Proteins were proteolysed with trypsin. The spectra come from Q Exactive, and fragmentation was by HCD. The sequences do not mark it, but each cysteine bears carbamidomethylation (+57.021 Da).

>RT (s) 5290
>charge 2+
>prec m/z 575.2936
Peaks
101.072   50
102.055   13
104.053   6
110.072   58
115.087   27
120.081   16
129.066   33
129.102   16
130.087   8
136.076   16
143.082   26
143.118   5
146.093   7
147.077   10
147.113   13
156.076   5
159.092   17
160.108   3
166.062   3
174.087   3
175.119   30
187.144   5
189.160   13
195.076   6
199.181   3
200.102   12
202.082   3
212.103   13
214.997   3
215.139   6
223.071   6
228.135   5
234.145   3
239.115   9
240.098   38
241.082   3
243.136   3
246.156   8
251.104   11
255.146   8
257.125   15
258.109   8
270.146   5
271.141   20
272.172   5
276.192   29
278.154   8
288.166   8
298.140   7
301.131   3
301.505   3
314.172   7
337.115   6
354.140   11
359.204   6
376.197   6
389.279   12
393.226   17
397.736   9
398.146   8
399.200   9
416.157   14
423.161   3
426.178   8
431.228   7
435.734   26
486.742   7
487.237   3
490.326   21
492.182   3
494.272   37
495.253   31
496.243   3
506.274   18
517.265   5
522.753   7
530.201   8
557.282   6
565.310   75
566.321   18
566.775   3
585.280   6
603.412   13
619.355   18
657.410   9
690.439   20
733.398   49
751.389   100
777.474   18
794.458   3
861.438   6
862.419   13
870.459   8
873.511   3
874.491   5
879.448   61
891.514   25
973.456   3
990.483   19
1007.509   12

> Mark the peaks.
101.072 → imm Q
115.087 → a2
120.081 → imm F
143.082 → b2
159.092 → imm W
175.119 → y1
246.156 → y2
271.141 → b3
376.197 → y6++
393.226 → y3
399.200 → b4
494.272 → y4
495.253 → y8-H2O++
557.282 → a5
565.310 → y5
585.280 → b5
751.389 → y6
861.438 → y7-H2O
862.419 → y7-NH3
879.448 → y7
990.483 → y8-NH3
1007.509 → y8

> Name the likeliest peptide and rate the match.
  AAQQWATFAR (confidence 99%)